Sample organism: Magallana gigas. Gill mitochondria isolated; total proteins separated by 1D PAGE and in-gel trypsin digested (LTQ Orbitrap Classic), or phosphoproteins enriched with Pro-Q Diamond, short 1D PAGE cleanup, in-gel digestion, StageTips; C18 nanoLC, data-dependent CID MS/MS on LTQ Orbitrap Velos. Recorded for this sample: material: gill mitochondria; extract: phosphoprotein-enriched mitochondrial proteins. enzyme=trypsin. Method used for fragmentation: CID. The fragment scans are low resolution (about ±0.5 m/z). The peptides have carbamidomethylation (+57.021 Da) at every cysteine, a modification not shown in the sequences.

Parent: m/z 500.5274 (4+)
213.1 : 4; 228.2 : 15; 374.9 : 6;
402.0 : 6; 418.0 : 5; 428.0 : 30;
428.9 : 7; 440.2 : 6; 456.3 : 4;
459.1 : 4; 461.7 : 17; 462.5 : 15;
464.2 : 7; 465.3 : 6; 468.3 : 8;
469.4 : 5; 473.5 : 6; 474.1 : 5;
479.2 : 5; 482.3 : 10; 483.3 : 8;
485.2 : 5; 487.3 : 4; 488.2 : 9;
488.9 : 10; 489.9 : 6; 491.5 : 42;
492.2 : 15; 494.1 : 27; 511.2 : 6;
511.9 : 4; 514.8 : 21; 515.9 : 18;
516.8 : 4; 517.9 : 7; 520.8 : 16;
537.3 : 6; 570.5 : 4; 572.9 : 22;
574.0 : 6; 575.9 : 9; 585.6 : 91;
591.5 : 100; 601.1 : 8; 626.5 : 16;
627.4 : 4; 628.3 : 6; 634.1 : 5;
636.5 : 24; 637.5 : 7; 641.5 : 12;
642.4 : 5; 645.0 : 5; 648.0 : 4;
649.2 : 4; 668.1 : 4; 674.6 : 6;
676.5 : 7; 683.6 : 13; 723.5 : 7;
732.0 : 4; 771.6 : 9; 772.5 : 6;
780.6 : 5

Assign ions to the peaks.
228.2 b2; 440.2 b4; 520.8 y14^3; 537.3 b5; 575.9 y10^2; 591.5 y16^3; 626.5 y11^2; 683.6 y12^2; 732.0 y13^2; 771.6 y14-H2O^2

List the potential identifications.
VKPDPPNTEGQLHNVLLK (prob. 0.95)

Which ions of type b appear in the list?
b2, b4 and b5.

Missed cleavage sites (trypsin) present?
No missed sites.